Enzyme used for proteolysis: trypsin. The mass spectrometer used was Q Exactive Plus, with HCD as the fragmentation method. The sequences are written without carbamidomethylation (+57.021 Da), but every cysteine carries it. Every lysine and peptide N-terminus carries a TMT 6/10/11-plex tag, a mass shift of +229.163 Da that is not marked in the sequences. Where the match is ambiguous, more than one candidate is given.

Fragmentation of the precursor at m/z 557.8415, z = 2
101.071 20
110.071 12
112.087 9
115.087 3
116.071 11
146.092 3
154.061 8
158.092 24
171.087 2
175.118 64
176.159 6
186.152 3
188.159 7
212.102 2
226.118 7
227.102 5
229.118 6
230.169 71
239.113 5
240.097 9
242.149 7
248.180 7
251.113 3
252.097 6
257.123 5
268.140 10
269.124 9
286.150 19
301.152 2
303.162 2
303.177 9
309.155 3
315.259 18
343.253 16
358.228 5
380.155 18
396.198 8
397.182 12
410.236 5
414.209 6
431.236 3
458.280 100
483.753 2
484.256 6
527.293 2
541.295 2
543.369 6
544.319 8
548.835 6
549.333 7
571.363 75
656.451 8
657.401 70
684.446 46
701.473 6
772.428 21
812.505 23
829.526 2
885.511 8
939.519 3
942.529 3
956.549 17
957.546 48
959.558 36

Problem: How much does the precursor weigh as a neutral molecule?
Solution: It is 1113.668 Da, since (m/z − 1.00728) × 2 gives that value.

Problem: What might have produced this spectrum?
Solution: LDLLQQR, 0.99

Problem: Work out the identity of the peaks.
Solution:
- Imm-Q, 101.07
- Imm-R-NH3, 112.09
- y1-NH3, 158.09
- y1, 175.12
- internal-DL, 229.12
- whole tag, 230.17
- internal-LQ, 242.15
- internal-QQ, 257.12
- y2-NH3, 286.15
- y2, 303.18
- a1, 315.26
- b1, 343.25
- y3-NH3, 414.21
- y3, 431.24
- b2, 458.28
- y4-NH3, 527.29
- a3, 543.37
- y4, 544.32
- parent-H2O++, 548.84
- parent-NH3++, 549.33
- b3, 571.36
- a4, 656.45
- y5, 657.40
- b4, 684.45
- y6, 772.43
- b5, 812.51

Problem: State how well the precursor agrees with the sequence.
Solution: Since the calculated m/z is 557.8427, the error works out to -2.2 ppm.

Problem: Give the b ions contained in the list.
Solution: b1, b2, b3, b4 and b5.

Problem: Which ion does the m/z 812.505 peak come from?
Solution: The signal at m/z 812.505 is annotated b5: the first 5 residues (LDLLQ), charge 1+.